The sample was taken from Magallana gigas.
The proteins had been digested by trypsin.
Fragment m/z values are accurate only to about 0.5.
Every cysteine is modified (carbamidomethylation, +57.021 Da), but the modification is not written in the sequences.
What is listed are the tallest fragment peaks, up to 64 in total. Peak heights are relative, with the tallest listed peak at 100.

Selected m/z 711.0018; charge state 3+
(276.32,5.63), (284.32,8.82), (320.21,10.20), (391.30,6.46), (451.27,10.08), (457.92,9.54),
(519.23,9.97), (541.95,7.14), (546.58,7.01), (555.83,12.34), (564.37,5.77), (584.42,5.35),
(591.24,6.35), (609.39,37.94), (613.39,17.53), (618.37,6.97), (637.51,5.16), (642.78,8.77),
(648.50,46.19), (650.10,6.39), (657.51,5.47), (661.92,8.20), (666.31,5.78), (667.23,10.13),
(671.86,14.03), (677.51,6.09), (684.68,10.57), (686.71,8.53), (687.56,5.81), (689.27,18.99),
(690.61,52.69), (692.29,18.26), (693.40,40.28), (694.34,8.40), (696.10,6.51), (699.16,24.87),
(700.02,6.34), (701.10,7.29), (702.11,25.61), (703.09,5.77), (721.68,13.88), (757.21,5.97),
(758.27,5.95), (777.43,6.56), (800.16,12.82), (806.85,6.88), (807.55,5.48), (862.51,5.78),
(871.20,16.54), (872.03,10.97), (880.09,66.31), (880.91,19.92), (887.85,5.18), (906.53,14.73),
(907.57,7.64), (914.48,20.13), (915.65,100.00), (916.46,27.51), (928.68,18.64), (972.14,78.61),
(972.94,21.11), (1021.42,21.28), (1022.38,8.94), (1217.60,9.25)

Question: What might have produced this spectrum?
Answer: TSLACRPQPVDCQVQDEK (99%)

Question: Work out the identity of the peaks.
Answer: 276.32 is y2+ | 391.30 is y3+ | 519.23 is y4+ | 618.37 is y5+ | 906.53 is y7+ | 1021.42 is y8+ | 1217.60 is y10+ | 609.39 is y10++ | 721.68 is y12++ | 800.16 is y13++ | 880.09 is y14++ | 915.65 is y15++ | 972.14 is y16++ | 648.50 is y16+++ | 677.51 is y17+++ | 689.27 is b6+ | 914.48 is b8+ | 457.92 is b8++ | 555.83 is b10++ | 613.39 is b11++ | 693.40 is b12++ | 757.21 is b13++ | 806.85 is b14++ | 928.68 is b16++ | 284.32 is b3-H2O+ | 871.20 is b15++ or y14-H2O++ | 907.57 is y7+ iso1 | 1022.38 is y8+ iso1